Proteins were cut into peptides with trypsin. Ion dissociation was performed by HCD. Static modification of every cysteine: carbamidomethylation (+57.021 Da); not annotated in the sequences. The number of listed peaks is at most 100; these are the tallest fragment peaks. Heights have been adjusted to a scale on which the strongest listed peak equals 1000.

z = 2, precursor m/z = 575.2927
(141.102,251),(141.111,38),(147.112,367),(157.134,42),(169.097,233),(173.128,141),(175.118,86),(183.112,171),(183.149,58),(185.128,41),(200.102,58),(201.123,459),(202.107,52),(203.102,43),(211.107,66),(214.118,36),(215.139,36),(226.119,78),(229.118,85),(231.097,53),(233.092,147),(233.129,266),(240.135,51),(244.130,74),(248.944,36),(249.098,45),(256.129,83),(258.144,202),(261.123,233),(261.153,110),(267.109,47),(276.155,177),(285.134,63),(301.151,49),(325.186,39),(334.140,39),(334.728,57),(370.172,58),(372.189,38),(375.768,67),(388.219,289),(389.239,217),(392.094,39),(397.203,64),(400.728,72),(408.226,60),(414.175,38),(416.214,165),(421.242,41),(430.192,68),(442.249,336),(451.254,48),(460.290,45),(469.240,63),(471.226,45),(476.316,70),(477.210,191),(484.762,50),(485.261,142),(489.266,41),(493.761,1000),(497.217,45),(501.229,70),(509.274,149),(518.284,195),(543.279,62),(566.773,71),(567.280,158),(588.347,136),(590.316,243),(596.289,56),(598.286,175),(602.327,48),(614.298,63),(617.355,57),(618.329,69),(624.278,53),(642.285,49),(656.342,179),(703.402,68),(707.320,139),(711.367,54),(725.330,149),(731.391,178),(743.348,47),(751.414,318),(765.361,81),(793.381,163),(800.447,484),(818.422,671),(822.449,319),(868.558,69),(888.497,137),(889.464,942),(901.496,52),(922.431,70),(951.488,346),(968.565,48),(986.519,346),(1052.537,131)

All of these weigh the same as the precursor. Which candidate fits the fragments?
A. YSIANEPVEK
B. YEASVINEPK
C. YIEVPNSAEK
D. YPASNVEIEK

Result: D, YPASNVEIEK.

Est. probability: 99%
Fragment ions: y1 = 147.112; y2 = 276.155; y3 = 389.239; y4 = 518.284; y5 = 617.355; y6 = 731.391; y7 = 818.422; y8 = 889.464; y9 = 986.519; y9^2 = 493.761; b2 = 261.123; y2-H2O = 258.144; y9-H2O^2 = 484.762; b6-H2O = 614.298; a2 = 233.129; prec-NH3^2 = 566.773; internal PAS = 256.129; internal SNV = 301.151; internal PASN = 370.172; internal ASNV = 372.189; internal SNVE = 430.192; internal PASNV = 469.240; internal PASNVE = 598.286
Further peaks fit a co-eluting peptide: EVEHFTFNK, 2+, precursor 575.78. Ions: b2 = 229.118; y2 = 261.153; y3 = 408.226; y4 = 509.274; b5 = 642.285; y5 = 656.342